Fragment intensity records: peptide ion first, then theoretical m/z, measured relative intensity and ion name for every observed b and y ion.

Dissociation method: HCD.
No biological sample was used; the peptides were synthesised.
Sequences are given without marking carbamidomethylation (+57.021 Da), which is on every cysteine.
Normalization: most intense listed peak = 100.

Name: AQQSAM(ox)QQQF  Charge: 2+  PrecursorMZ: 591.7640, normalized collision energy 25
```text
166.086  52 <y(1)>
200.103  100 <b(2)>
294.145  65 <y(2)>
328.162  56 <b(3)>
415.194  33 <b(4)>
422.203  22 <y(3)>
486.231  40 <b(5)>
550.262  27 <y(4)>
633.266  63 <b(6)>
697.297  44 <y(5)>
761.325  41 <b(7)>
768.334  14 <y(6)>
855.367  21 <y(7)>
889.383  77 <b(8)>
983.425  24 <y(8)>
1017.442  28 <b(9)>
```

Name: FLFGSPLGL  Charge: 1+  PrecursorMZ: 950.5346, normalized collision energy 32
```text
132.102  2 <y(1)>
189.123  5 <y(2)>
261.160  23 <b(2)>
302.207  14 <y(3)>
399.260  100 <y(4)>
408.228  3 <b(3)>
486.292  11 <y(5)>
552.282  5 <b(5)>
649.334  2 <b(6)>
690.382  3 <y(7)>
```

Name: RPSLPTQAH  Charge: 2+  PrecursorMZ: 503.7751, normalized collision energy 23
```text
156.077  100 <y(1)>
227.114  26 <y(2)>
254.161  4 <b(2)>
341.193  1 <b(3)>
355.172  3 <y(3)>
390.722  5 <b(7)++>
426.240  10 <b(8)++>
454.277  15 <b(4)>
553.273  12 <y(5)>
652.378  6 <b(6)>
753.389  3 <y(7)>
780.436  23 <b(7)>
850.442  8 <y(8)>
851.473  90 <b(8)>
```

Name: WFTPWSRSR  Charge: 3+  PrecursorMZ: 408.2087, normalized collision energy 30
```text
175.119  7 <y(1)>
253.146  2 <y(4)++>
262.151  3 <y(2)>
334.155  2 <b(2)>
346.185  5 <y(5)++>
394.712  82 <y(6)++>
445.236  58 <y(7)++>
505.284  3 <y(4)>
518.770  100 <y(8)++>
691.363  4 <y(5)>
788.416  11 <y(6)>
```

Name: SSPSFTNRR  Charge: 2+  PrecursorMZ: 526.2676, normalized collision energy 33
```text
175.071  11 <b(2)>
175.119  18 <y(1)>
272.124  1 <b(3)>
273.659  1 <y(4)++>
331.220  2 <y(2)>
347.193  4 <y(5)++>
359.156  1 <b(4)>
390.709  3 <y(6)++>
439.236  100 <y(7)++>
445.263  2 <y(3)>
482.752  20 <y(8)++>
546.311  3 <y(4)>
693.379  3 <y(5)>
780.411  6 <y(6)>
```

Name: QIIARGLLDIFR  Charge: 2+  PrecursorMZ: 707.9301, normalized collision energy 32
```text
175.119  45 <y(1)>
242.150  15 <b(2)>
322.187  6 <y(2)>
435.271  96 <y(3)>
490.798  4 <b(9)++>
495.298  4 <y(8)++>
550.298  5 <y(4)>
582.372  8 <b(5)>
587.359  4 <y(10)++>
663.382  10 <y(5)>
833.488  24 <y(7)>
980.589  100 <b(9)>
989.589  12 <y(8)>
1093.673  8 <b(10)>
1240.741  16 <b(11)>
```

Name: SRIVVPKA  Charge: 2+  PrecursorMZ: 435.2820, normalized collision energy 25
```text
218.150  2 <y(2)>
228.650  1 <b(4)++>
244.140  1 <b(2)>
278.184  2 <b(5)++>
315.203  24 <y(3)>
326.711  6 <b(6)++>
357.224  1 <b(3)>
390.758  4 <b(7)++>
414.271  2 <y(4)>
456.293  8 <b(4)>
513.340  1 <y(5)>
555.361  100 <b(5)>
626.424  1 <y(6)>
652.414  1 <b(6)>
780.509  1 <b(7)>
```

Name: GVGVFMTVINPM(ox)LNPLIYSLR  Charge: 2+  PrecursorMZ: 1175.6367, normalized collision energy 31
```text
175.119  26 <y(1)>
214.119  9 <b(3)>
288.203  12 <y(2)>
313.187  18 <b(4)>
375.235  16 <y(3)>
460.255  11 <b(5)>
538.298  49 <y(4)>
591.296  8 <b(6)>
651.382  14 <y(5)>
666.871  17 <y(11)++>
692.344  9 <b(7)>
861.519  49 <y(7)>
975.562  24 <y(8)>
1088.646  8 <y(9)>
1332.734  100 <y(11)>
1446.777  59 <y(12)>
1559.861  48 <y(13)>
1658.930  14 <y(14)>
1759.978  12 <y(15)>
1891.018  7 <y(16)>
```

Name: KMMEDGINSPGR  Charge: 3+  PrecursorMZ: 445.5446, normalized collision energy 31
```text
165.100  11 <y(3)++>
175.119  28 <y(1)>
232.140  10 <y(2)>
329.193  56 <y(3)>
391.183  6 <b(3)>
416.225  35 <y(4)>
520.226  12 <b(4)>
530.268  100 <y(5)>
635.253  5 <b(5)>
692.274  41 <b(6)>
805.358  11 <b(7)>
919.401  2 <b(8)>
```